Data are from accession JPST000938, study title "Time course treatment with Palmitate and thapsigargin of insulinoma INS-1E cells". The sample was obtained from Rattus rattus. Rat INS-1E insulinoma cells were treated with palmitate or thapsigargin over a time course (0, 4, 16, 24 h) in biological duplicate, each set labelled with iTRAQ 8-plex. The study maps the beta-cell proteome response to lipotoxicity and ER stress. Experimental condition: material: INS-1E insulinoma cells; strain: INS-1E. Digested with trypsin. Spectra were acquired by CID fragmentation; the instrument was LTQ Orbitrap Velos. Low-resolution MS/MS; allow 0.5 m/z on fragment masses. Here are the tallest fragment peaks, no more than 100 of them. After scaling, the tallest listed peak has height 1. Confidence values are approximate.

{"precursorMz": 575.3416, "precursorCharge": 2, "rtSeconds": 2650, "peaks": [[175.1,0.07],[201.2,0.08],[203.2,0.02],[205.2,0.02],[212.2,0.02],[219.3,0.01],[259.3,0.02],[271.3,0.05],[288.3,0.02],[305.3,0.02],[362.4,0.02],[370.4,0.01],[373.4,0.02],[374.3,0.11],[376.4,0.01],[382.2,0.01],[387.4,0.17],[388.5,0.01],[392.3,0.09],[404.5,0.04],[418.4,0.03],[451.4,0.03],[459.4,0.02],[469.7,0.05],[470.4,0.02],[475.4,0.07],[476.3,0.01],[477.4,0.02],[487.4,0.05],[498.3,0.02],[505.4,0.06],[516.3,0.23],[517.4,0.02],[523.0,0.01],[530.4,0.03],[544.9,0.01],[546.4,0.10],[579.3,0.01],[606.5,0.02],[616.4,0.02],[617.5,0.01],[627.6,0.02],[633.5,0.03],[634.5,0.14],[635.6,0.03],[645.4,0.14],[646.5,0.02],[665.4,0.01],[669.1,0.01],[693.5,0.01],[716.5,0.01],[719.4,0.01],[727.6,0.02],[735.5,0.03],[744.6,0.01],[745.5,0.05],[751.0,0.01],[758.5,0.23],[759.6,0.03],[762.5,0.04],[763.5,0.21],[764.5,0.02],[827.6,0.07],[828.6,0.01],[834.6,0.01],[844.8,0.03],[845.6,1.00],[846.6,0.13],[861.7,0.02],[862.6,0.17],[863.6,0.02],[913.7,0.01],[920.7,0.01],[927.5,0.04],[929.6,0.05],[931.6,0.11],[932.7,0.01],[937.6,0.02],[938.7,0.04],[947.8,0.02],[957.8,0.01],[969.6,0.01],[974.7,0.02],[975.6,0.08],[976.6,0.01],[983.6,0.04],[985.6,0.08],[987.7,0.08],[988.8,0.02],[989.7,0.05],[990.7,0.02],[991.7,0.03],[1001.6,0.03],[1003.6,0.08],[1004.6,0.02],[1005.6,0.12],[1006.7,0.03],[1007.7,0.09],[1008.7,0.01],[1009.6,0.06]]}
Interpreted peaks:
y1 +R: 175.1
y3 +VL: 387.4
y4 +E: 516.3
y5 +E: 645.4
y6 +L: 758.5
b1 +[iTRAQ8plex]-S: 392.3
b2 +L: 505.4
b3 +E: 634.5
b4 +E: 763.5
b5 +V: 862.6
b6 +L: 975.6
y2-NH3: 271.3
b2-H2O: 487.4
b4-H2O: 745.5
b5-NH3: 845.6
a3: 606.5
a4: 735.5
y3 isotope: 388.5
y4 isotope: 517.4
b3 isotope: 635.6
y5 isotope: 646.5
y6 isotope: 759.6
b4 isotope: 764.5
b5-NH3 isotope: 846.6
b5 isotope: 863.6
b6 isotope: 976.6
First choice: [iTRAQ8plex]-SLEEVLR
Chance of being right: 0.85
Also possible: [iTRAQ8plex]-SIEEVLR 0.10
Monoisotopic mass: 1148.6708 Da
Precursor mass error: -1.9 ppm
Share of listed intensity explained: 57%
Bond coverage: 6 of 6
Precursor neutral mass: 1148.669 Da